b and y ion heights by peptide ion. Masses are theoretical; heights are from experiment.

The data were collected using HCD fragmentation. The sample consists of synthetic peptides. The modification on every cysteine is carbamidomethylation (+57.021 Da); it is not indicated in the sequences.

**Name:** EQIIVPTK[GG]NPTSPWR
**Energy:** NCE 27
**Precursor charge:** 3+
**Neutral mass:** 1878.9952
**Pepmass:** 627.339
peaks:
  m/z:175.119; abundance:6; ann:y1+
  m/z:258.108; abundance:14; ann:b2+
  m/z:371.193; abundance:10; ann:b3+
  m/z:372.195; abundance:8; ann:y6++
  m/z:458.251; abundance:9; ann:y3+
  m/z:484.277; abundance:6; ann:b4+
  m/z:545.283; abundance:9; ann:y4+
  m/z:550.286; abundance:2; ann:y8++
  m/z:600.810; abundance:2; ann:y9++
  m/z:646.331; abundance:5; ann:y5+
  m/z:649.336; abundance:100; ann:y10++
  m/z:698.870; abundance:28; ann:y11++
  m/z:743.383; abundance:26; ann:y6+
  m/z:755.412; abundance:5; ann:y12++
  m/z:781.445; abundance:3; ann:b7+
  m/z:811.954; abundance:6; ann:y13++
  m/z:857.426; abundance:11; ann:y7+
  m/z:1099.564; abundance:3; ann:y8+
  m/z:1297.665; abundance:8; ann:y10+

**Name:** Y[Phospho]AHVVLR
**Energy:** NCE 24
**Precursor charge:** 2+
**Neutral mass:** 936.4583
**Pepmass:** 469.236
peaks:
  m/z:175.119; abundance:18; ann:y1+
  m/z:288.203; abundance:16; ann:y2+
  m/z:312.203; abundance:100; ann:y5++
  m/z:315.074; abundance:2; ann:b2+
  m/z:347.722; abundance:15; ann:y6++
  m/z:387.271; abundance:41; ann:y3+
  m/z:452.133; abundance:38; ann:b3+
  m/z:486.340; abundance:46; ann:y4+
  m/z:551.201; abundance:17; ann:b4+
  m/z:623.399; abundance:14; ann:y5+
  m/z:650.270; abundance:15; ann:b5+
  m/z:694.436; abundance:1; ann:y6+
  m/z:763.354; abundance:12; ann:b6+

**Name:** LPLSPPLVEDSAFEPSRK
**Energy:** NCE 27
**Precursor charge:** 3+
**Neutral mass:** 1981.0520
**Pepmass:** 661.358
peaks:
  m/z:211.144; abundance:22; ann:b2+
  m/z:244.153; abundance:2; ann:y4++
  m/z:324.228; abundance:6; ann:b3+
  m/z:382.208; abundance:4; ann:y6++
  m/z:411.260; abundance:11; ann:b4+
  m/z:417.727; abundance:1; ann:y7++
  m/z:461.243; abundance:5; ann:y8++
  m/z:487.299; abundance:17; ann:y4+
  m/z:518.757; abundance:2; ann:y9++
  m/z:583.278; abundance:2; ann:y10++
  m/z:605.366; abundance:2; ann:b6+
  m/z:616.341; abundance:8; ann:y5+
  m/z:632.812; abundance:2; ann:y11++
  m/z:689.354; abundance:1; ann:y12++
  m/z:718.450; abundance:7; ann:b7+
  m/z:737.880; abundance:11; ann:y13++
  m/z:763.410; abundance:13; ann:y6+
  m/z:786.407; abundance:100; ann:y14++
  m/z:817.518; abundance:7; ann:b8+
  m/z:829.923; abundance:58; ann:y15++
  m/z:834.447; abundance:4; ann:y7+
  m/z:886.465; abundance:32; ann:y16++
  m/z:921.479; abundance:5; ann:y8+
  m/z:934.991; abundance:10; ann:y17++
  m/z:946.561; abundance:1; ann:b9+
  m/z:1036.506; abundance:4; ann:y9+
  m/z:1061.588; abundance:2; ann:b10+
  m/z:1165.548; abundance:4; ann:y10+
  m/z:1219.657; abundance:3; ann:b12+

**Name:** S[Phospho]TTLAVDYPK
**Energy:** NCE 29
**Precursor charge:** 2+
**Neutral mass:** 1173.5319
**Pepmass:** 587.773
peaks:
  m/z:147.113; abundance:12; ann:y1+
  m/z:244.166; abundance:51; ann:y2+
  m/z:269.053; abundance:9; ann:b2+
  m/z:370.101; abundance:9; ann:b3+
  m/z:407.229; abundance:37; ann:y3+
  m/z:522.256; abundance:17; ann:y4+
  m/z:621.324; abundance:32; ann:y5+
  m/z:692.361; abundance:100; ann:y6+
  m/z:805.445; abundance:34; ann:y7+
  m/z:906.493; abundance:17; ann:y8+

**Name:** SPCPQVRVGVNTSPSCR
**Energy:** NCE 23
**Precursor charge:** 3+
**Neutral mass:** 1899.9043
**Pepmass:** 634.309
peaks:
  m/z:345.123; abundance:14; ann:b3+
  m/z:778.902; abundance:100; ann:y14++
  m/z:858.917; abundance:29; ann:y15++

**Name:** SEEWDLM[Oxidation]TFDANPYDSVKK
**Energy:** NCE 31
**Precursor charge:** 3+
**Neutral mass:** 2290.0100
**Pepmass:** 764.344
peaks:
  m/z:147.113; abundance:12; ann:y1+
  m/z:217.082; abundance:100; ann:b2+
  m/z:275.208; abundance:13; ann:y2+
  m/z:346.124; abundance:34; ann:b3+
  m/z:374.276; abundance:4; ann:y3+
  m/z:418.729; abundance:18; ann:y7++
  m/z:461.308; abundance:23; ann:y4+
  m/z:475.751; abundance:4; ann:y8++
  m/z:532.204; abundance:6; ann:b4+
  m/z:568.783; abundance:2; ann:y10++
  m/z:576.335; abundance:13; ann:y5+
  m/z:642.317; abundance:5; ann:y11++
  m/z:647.231; abundance:6; ann:b5+
  m/z:692.841; abundance:7; ann:y12++
  m/z:739.398; abundance:9; ann:y6+
  m/z:760.315; abundance:4; ann:b6+
  m/z:766.359; abundance:16; ann:y13++
  m/z:822.901; abundance:14; ann:y14++
  m/z:836.451; abundance:75; ann:y7+
  m/z:880.414; abundance:17; ann:y15++
  m/z:907.350; abundance:3; ann:b7+
  m/z:950.494; abundance:20; ann:y8+
  m/z:973.454; abundance:14; ann:y16++
  m/z:1021.531; abundance:21; ann:y9+
  m/z:1037.975; abundance:7; ann:y17++
  m/z:1136.558; abundance:27; ann:y10+
  m/z:1283.627; abundance:15; ann:y11+
  m/z:1384.674; abundance:19; ann:y12+
  m/z:1531.710; abundance:5; ann:y13+

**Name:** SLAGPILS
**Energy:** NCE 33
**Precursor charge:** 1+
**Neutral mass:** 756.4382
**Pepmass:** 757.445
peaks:
  m/z:201.123; abundance:31; ann:b2+
  m/z:219.134; abundance:17; ann:y2+
  m/z:272.160; abundance:11; ann:b3+
  m/z:329.182; abundance:13; ann:b4+
  m/z:332.218; abundance:7; ann:y3+
  m/z:426.235; abundance:41; ann:b5+
  m/z:429.271; abundance:100; ann:y4+
  m/z:486.292; abundance:42; ann:y5+
  m/z:539.319; abundance:20; ann:b6+
  m/z:557.329; abundance:21; ann:y6+

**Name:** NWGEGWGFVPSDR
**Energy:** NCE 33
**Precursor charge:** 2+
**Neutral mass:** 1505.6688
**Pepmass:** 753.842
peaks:
  m/z:175.119; abundance:25; ann:y1+
  m/z:290.146; abundance:1; ann:y2+
  m/z:301.130; abundance:36; ann:b2+
  m/z:358.151; abundance:13; ann:b3+
  m/z:377.178; abundance:3; ann:y3+
  m/z:474.231; abundance:100; ann:y4+
  m/z:487.194; abundance:4; ann:b4+
  m/z:544.215; abundance:2; ann:b5+
  m/z:573.299; abundance:25; ann:y5+
  m/z:720.367; abundance:14; ann:y6+
  m/z:730.294; abundance:3; ann:b6+
  m/z:777.389; abundance:73; ann:y7+
  m/z:787.316; abundance:2; ann:b7+
  m/z:934.384; abundance:2; ann:b8+
  m/z:963.468; abundance:22; ann:y8+
  m/z:1020.490; abundance:53; ann:y9+
  m/z:1033.453; abundance:2; ann:b9+
  m/z:1149.532; abundance:16; ann:y10+
  m/z:1206.554; abundance:73; ann:y11+

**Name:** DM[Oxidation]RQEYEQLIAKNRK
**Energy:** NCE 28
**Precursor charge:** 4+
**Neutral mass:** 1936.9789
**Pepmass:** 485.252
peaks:
  m/z:147.113; abundance:8; ann:y1+
  m/z:210.089; abundance:3; ann:b3++
  m/z:263.070; abundance:26; ann:b2+
  m/z:273.180; abundance:1; ann:y4++
  m/z:274.118; abundance:10; ann:b4++
  m/z:308.698; abundance:6; ann:y5++
  m/z:324.210; abundance:1; ann:y8+++
  m/z:338.640; abundance:22; ann:b5++
  m/z:365.240; abundance:12; ann:y6++
  m/z:367.224; abundance:1; ann:y9+++
  m/z:417.257; abundance:6; ann:y3+
  m/z:419.171; abundance:5; ann:b3+
  m/z:420.171; abundance:5; ann:b6++
  m/z:421.579; abundance:12; ann:y10+++
  m/z:421.782; abundance:21; ann:y7++
  m/z:464.593; abundance:1; ann:y11+++
  m/z:485.811; abundance:39; ann:y8++
  m/z:545.352; abundance:8; ann:y4+
  m/z:547.229; abundance:13; ann:b4+
  m/z:548.722; abundance:4; ann:b8++
  m/z:550.333; abundance:100; ann:y9++
  m/z:559.313; abundance:42; ann:y13+++
  m/z:605.264; abundance:3; ann:b9++
  m/z:608.325; abundance:9; ann:y14+++
  m/z:616.389; abundance:24; ann:y5+
  m/z:631.864; abundance:91; ann:y10++
  m/z:676.272; abundance:24; ann:b5+
  m/z:696.386; abundance:16; ann:y11++
  m/z:729.473; abundance:9; ann:y6+
  m/z:760.415; abundance:2; ann:y12++
  m/z:839.335; abundance:4; ann:b6+
  m/z:842.557; abundance:3; ann:y7+

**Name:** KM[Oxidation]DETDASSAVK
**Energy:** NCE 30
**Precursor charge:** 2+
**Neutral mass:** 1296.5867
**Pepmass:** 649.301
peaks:
  m/z:147.113; abundance:63; ann:y1+
  m/z:246.181; abundance:37; ann:y2+
  m/z:276.138; abundance:20; ann:b2+
  m/z:317.218; abundance:15; ann:y3+
  m/z:391.165; abundance:12; ann:b3+
  m/z:404.163; abundance:12; ann:b7++
  m/z:404.250; abundance:13; ann:y4+
  m/z:491.282; abundance:11; ann:y5+
  m/z:520.207; abundance:3; ann:b4+
  m/z:562.320; abundance:41; ann:y6+
  m/z:576.248; abundance:4; ann:b11++
  m/z:585.253; abundance:14; ann:y11++
  m/z:677.346; abundance:16; ann:y7+
  m/z:736.282; abundance:21; ann:b6+
  m/z:778.394; abundance:35; ann:y8+
  m/z:907.437; abundance:30; ann:y9+
  m/z:981.383; abundance:5; ann:b9+
  m/z:1022.464; abundance:100; ann:y10+
  m/z:1052.420; abundance:48; ann:b10+
  m/z:1151.489; abundance:32; ann:b11+
  m/z:1169.499; abundance:67; ann:y11+

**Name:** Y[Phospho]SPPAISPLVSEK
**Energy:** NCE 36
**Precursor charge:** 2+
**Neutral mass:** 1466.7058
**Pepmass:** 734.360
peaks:
  m/z:147.113; abundance:14; ann:y1+
  m/z:276.155; abundance:5; ann:y2+
  m/z:331.069; abundance:7; ann:b2+
  m/z:363.187; abundance:29; ann:y3+
  m/z:428.122; abundance:2; ann:b3+
  m/z:462.256; abundance:12; ann:y4+
  m/z:520.803; abundance:44; ann:y10++
  m/z:525.174; abundance:2; ann:b4+
  m/z:569.329; abundance:100; ann:y11++
  m/z:575.340; abundance:2; ann:y5+
  m/z:672.393; abundance:39; ann:y6+
  m/z:709.296; abundance:2; ann:b6+
  m/z:759.425; abundance:46; ann:y7+
  m/z:872.509; abundance:25; ann:y8+
  m/z:943.546; abundance:26; ann:y9+
  m/z:1040.599; abundance:54; ann:y10+
  m/z:1137.651; abundance:7; ann:y11+

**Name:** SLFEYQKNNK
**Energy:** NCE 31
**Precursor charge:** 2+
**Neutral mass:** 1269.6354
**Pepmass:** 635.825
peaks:
  m/z:147.113; abundance:31; ann:y1+
  m/z:201.123; abundance:74; ann:b2+
  m/z:261.156; abundance:16; ann:y2+
  m/z:348.192; abundance:22; ann:b3+
  m/z:375.199; abundance:16; ann:y3+
  m/z:397.711; abundance:9; ann:y6++
  m/z:462.233; abundance:11; ann:y7++
  m/z:477.234; abundance:17; ann:b4+
  m/z:503.294; abundance:16; ann:y4+
  m/z:535.767; abundance:100; ann:y8++
  m/z:592.309; abundance:29; ann:y9++
  m/z:631.352; abundance:27; ann:y5+
  m/z:794.416; abundance:43; ann:y6+
  m/z:923.458; abundance:48; ann:y7+
  m/z:1070.526; abundance:56; ann:y8+

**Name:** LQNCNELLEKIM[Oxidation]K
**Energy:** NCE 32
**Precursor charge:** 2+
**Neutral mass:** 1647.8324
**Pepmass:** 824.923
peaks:
  m/z:147.113; abundance:18; ann:y1+
  m/z:242.150; abundance:100; ann:b2+
  m/z:294.148; abundance:69; ann:y2+
  m/z:356.193; abundance:10; ann:b3+
  m/z:407.232; abundance:36; ann:y3+
  m/z:516.224; abundance:6; ann:b4+
  m/z:535.327; abundance:45; ann:y4+
  m/z:647.331; abundance:7; ann:y10++
  m/z:664.370; abundance:38; ann:y5+
  m/z:704.352; abundance:33; ann:y11++
  m/z:768.381; abundance:22; ann:y12++
  m/z:777.454; abundance:37; ann:y6+
  m/z:890.538; abundance:37; ann:y7+
  m/z:1019.581; abundance:20; ann:y8+
  m/z:1133.623; abundance:10; ann:y9+
  m/z:1242.615; abundance:6; ann:b10+
  m/z:1293.654; abundance:20; ann:y10+
  m/z:1407.697; abundance:30; ann:y11+